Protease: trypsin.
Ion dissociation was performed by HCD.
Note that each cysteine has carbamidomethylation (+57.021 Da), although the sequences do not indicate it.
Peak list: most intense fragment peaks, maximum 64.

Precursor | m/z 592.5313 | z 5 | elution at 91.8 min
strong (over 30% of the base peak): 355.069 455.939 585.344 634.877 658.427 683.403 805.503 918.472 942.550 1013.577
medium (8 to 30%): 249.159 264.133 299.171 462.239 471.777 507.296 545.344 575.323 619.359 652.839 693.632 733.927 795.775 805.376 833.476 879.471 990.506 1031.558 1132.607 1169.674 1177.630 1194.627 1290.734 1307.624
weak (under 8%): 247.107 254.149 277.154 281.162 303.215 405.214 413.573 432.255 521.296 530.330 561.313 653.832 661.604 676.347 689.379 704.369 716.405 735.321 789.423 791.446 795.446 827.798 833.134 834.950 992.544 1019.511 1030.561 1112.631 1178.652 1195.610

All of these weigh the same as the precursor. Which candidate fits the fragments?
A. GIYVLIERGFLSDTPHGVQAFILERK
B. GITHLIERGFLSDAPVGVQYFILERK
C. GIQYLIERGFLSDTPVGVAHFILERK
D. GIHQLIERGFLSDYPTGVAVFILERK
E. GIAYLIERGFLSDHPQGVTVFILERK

C, peptide GIQYLIERGFLSDTPVGVAHFILERK.

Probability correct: 0.99
Ions assigned:
683.403 → y12++
585.344 → y10++
455.939 → y12+++
805.503 → y6
634.877 → y11++
1013.577 → y8
658.427 → y5
942.550 → y7
575.323 → b5
299.171 → b3
545.344 → y4
1169.674 → y10
462.239 → b4
471.777 → y7++
1177.630 → b10
733.927 → y13++
249.159 → internal-YL-CO
795.775 → y21+++ 13C
833.476 → y22+++ 13C
507.296 → y8++
1290.734 → b11
834.950 → y15++
254.149 → internal-PVG
561.313 → internal-PVGVAH
432.255 → y3
1030.561 → b9
303.215 → y2
795.446 → y21+++
689.379 → b12++
833.134 → y22+++
791.446 → y14++
405.214 → internal-IQY
277.154 → internal-YL
281.162 → b3-H2O